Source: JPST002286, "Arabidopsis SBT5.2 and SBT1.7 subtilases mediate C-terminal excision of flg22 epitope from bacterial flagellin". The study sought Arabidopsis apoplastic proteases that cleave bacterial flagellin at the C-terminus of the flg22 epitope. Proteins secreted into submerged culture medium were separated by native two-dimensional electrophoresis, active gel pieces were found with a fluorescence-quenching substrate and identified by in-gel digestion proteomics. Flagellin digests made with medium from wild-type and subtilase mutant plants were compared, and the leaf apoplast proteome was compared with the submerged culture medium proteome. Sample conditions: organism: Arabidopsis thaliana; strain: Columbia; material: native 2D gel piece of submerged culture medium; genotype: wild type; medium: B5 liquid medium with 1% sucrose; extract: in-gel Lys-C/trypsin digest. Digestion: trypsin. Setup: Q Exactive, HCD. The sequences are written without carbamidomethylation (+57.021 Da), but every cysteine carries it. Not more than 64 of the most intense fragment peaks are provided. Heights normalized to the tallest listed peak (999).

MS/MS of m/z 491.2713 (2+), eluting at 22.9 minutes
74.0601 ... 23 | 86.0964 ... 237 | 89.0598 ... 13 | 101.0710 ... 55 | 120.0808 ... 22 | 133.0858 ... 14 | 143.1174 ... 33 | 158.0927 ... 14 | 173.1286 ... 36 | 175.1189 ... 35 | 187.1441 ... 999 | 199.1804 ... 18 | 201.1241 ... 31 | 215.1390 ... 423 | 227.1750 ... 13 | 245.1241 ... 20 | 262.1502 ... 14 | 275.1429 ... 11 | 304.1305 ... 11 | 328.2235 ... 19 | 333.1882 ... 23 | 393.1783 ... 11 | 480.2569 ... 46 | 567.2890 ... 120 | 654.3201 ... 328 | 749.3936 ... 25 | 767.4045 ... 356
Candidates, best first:
#1 TLLSSFASR (prob. 99%)
Formula: C43H72N12O14
Theoretical neutral mass: 980.5291 Da
Precursor mass error: -1.1 ppm
Intensity explained: 96%
Bonds covered: 7 of 8
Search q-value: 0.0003
Labelled peaks: 187.1441: a2, 215.1390: b2, 767.4045: y7, 654.3201: y6, 86.0964: imm(L/I), 567.2890: y5, 480.2569: y4, 173.1286: internal LS-CO, 175.1189: y1, 201.1241: internal LS, 749.3936: y7-H2O, 333.1882: y3, 74.0601: a1, 120.0808: imm(F), 245.1241: y2-NH3, 328.2235: b3, 199.1804: internal LL-CO, 158.0927: y1-NH3, 262.1502: y2, 227.1750: internal LL, 275.1429: y5-H2O 2+, 393.1783: internal SSFA